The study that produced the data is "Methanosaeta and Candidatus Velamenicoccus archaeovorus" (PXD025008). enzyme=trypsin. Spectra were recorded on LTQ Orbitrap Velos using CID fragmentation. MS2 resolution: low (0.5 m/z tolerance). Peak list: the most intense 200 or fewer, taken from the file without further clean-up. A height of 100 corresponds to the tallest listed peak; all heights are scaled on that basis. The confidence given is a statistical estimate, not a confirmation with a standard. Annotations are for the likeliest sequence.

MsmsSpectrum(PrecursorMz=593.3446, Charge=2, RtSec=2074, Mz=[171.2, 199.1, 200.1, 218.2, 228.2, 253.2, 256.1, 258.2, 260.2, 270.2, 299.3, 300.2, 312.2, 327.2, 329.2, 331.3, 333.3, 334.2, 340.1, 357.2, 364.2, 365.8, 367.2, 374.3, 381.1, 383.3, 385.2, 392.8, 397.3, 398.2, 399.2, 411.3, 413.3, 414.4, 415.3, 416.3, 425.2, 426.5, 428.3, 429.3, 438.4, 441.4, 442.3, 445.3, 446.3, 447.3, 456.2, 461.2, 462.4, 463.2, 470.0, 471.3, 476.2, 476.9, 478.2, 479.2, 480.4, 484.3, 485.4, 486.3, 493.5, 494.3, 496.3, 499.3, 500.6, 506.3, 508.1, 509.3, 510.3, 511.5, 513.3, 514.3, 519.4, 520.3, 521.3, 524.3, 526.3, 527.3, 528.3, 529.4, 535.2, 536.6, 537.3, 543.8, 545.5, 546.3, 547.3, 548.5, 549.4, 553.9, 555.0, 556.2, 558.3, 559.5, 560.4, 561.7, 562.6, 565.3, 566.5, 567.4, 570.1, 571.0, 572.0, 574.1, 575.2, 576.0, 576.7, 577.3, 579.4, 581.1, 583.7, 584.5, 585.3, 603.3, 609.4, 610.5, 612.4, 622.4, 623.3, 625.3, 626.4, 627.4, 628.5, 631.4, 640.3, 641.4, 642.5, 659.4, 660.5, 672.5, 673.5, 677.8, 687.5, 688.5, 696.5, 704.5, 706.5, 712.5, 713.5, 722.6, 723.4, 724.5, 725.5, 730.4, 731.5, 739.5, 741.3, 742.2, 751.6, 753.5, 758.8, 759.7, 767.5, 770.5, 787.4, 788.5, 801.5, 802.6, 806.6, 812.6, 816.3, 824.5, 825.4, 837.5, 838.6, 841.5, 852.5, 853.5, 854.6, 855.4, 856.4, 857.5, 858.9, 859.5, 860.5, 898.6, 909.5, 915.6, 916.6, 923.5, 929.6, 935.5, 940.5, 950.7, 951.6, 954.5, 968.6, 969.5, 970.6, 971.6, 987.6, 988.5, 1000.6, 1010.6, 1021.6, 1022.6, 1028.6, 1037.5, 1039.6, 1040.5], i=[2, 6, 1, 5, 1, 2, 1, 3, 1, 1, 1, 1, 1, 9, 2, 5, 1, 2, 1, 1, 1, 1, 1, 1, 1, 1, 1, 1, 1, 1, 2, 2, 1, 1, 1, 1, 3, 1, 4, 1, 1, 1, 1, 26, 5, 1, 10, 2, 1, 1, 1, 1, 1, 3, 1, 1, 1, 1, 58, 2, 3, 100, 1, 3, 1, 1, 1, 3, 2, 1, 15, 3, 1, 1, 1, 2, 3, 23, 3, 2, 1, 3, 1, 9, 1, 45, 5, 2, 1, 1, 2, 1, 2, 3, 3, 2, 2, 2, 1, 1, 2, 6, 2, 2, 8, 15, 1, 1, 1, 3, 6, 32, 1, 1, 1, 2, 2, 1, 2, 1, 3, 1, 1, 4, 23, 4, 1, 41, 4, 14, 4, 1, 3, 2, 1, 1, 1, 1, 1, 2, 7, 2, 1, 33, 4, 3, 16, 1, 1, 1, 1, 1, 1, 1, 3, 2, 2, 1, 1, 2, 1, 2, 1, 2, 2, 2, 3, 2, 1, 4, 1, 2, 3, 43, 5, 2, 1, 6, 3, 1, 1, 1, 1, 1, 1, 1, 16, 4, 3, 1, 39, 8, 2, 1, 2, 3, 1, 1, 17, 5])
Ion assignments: 218.2 y(2) +AK | 331.3 y(3) +I | 445.3 y(4) +N | 546.3 y(5) +T | 659.4 y(6) +L | 730.4 y(7) +A | 859.5 y(8) +E | 987.6 y(9) +Q | 494.3 y(9)^2 | 543.8 y(10)^2 +V | 199.1 b(2) +VV | 327.2 b(3) +Q | 456.2 b(4) +E | 527.3 b(5) +A | 640.3 b(6) +L | 741.3 b(7) +T | 855.4 b(8) +N | 968.6 b(9) +I | 1039.6 b(10) +A | 485.4 y(9)-18^2 | 509.3 b(5)-18 | 723.4 b(7)-18 | 1022.6 b(10)-17 | 499.3 a(5) | 612.4 a(6) | 584.5 prec-18^2 | 446.3 y(4) M+1 | 547.3 y(5) M+1 | 660.5 y(6) M+1 | 731.5 y(7) M+1 | 742.2 b(7) M+1 | 856.4 b(8) M+1 | 860.5 y(8) M+1 | 988.5 y(9) M+1 | 1040.5 b(10) M+1
Possible sequences:
* VVQEALTNIAK (prob. 99%)
Mods: none
Theoretical neutral mass: 1184.6765 Da
Error: -1.6 ppm
Matched intensity: 66%
Bonds covered: 10 of 10
Observed mass: 1184.675 Da